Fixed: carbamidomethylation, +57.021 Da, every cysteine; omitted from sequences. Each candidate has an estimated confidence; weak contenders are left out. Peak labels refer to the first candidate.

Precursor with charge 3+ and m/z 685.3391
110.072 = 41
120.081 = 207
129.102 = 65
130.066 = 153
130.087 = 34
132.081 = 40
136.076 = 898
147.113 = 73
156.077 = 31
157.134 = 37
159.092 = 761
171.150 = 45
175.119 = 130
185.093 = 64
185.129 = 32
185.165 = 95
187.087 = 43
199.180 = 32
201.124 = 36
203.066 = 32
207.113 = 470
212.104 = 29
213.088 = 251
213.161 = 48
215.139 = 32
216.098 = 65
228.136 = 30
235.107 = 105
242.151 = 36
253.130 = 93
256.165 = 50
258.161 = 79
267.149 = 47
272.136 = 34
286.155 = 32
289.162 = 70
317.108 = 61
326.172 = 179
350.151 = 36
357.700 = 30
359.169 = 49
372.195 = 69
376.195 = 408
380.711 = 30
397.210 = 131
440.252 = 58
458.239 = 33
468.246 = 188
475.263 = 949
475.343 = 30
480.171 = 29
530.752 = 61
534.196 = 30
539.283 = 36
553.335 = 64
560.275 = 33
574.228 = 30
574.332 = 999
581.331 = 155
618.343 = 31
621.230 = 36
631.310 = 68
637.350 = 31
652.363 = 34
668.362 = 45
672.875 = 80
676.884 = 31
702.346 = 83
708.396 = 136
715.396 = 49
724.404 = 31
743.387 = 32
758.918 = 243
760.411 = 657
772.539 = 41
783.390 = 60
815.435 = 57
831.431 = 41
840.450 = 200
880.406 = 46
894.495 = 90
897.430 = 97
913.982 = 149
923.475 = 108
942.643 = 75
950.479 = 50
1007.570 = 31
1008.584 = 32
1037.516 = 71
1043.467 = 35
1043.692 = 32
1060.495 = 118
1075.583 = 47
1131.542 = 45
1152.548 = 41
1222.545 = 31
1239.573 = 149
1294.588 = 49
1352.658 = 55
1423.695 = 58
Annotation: 175.119: y1+ +R | 289.162: y2+ +N | 376.195: y3+ +S | 475.263: y4+ +V | 574.332: y5+ +V | 760.411: y6+ +W | 380.711: y6++ | 923.475: y7+ +Y | 1037.516: y8+ +N | 1152.548: y9+ +D | 1239.573: y10+ +S | 1352.658: y11+ +L | 1423.695: y12+ +A | 235.107: b2+ +AY | 560.275: b5+ +PDL | 631.310: b6+ +A | 702.346: b7+ +A | 815.435: b8+ +L | 1131.542: b11+ +SDN | 1294.588: b12+ +Y | 272.136: y2-NH3+ | 359.169: y3-NH3+ | 458.239: y4-NH3+ | 743.387: y6-NH3+ | 372.195: y6-NH3++ | 1222.545: y10-NH3+ | 207.113: a2+ | 157.134: internal-LA-CO | 185.093: internal-PD-CO | 185.129: internal-LA | 201.124: internal-LS | 203.066: internal-SD | 213.088: internal-PD | 256.165: internal-LAA | 258.161: internal-WV-CO | 286.155: internal-WV | 317.108: internal-SDN | 326.172: internal-PDL | 350.151: internal-YW | 397.210: internal-PDLA | 468.246: internal-PDLAA | 480.171: internal-SDNY | 581.331: internal-PDLAAL | 136.076: Imm-Y | 159.092: Imm-W
Shortlist: {"AYPDLAALSDNYWVVSNR": "99%"}
PTMs: none
Monoisotopic mass: 2052.9905 Da
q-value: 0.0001
Source protein: Tripeptidyl-peptidase 1 (tpp1, F8W2M8)
Protein's organism: Danio rerio
Observed mass: 2052.995 Da
Order not shown by the fragments: A1-Y2, P3-L5

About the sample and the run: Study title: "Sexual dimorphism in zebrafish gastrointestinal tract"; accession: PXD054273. This one is from Danio rerio. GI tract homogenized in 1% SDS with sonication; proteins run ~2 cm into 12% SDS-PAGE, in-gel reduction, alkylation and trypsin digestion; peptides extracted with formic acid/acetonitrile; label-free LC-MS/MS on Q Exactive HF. Experimental condition: material: gastrointestinal tract. Proteins were cut into peptides with trypsin. MS instrument: Q Exactive HF | fragmentation: HCD.